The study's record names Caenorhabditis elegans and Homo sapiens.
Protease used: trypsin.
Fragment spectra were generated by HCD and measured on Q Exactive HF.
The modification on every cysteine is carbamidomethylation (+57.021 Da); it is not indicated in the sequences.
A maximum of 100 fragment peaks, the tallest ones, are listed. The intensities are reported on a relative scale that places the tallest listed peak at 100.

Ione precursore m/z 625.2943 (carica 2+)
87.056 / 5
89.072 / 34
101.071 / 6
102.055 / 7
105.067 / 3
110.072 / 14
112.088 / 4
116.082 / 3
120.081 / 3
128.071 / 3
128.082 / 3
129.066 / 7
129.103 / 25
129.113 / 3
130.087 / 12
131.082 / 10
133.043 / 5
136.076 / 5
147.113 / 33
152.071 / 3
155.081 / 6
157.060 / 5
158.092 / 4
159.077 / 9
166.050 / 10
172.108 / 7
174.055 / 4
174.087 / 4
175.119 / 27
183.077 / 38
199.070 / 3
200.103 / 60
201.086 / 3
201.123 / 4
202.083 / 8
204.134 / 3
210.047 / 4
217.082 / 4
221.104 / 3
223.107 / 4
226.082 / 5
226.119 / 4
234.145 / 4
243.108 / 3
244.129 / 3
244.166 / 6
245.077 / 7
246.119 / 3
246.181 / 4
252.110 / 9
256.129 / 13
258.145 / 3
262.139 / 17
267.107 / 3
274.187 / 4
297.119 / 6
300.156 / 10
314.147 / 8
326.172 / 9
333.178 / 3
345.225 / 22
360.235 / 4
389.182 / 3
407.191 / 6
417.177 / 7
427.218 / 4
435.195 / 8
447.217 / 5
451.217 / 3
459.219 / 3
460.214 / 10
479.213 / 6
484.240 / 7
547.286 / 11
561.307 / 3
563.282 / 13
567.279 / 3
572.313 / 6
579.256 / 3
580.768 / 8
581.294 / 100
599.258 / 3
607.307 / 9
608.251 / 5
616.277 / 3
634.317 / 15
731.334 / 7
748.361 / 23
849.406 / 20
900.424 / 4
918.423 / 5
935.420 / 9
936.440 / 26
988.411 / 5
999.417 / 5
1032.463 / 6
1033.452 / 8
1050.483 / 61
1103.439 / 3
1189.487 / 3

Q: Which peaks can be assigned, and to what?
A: y1 at 175.119, y2 at 274.187, y3 at 345.225, y5 at 547.286, y6 at 634.317, y7 at 748.361, y8 at 849.406, y9 at 936.440, y10 at 1050.483, b2 at 200.103, b3 at 314.147, y1-NH3 at 158.092, y7-NH3 at 731.334, y9-H2O at 918.423, y9-NH3^2 at 460.214, y10-NH3 at 1033.452, y11-H2O^2 at 580.768, b2-NH3 at 183.077, b3-NH3 at 297.119, a2 at 172.108, int(NSTN) at 417.177, N immonium at 87.056, Q immonium at 101.071, R-NH3 immonium at 112.088, R immonium at 129.113

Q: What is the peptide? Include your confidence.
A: {"AQNSTNSSDAVR": 0.99}

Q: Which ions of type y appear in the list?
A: y1, y2, y3, y5, y6, y7, y8, y9 and y10.

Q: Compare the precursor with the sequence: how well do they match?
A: That is an error of +3.7 ppm, since the calculated m/z is 625.2920.

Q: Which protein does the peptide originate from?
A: Small, acid-soluble spore protein gamma-type (CELE_F54B8.4, H9G342, Caenorhabditis elegans), residues 39 to 50.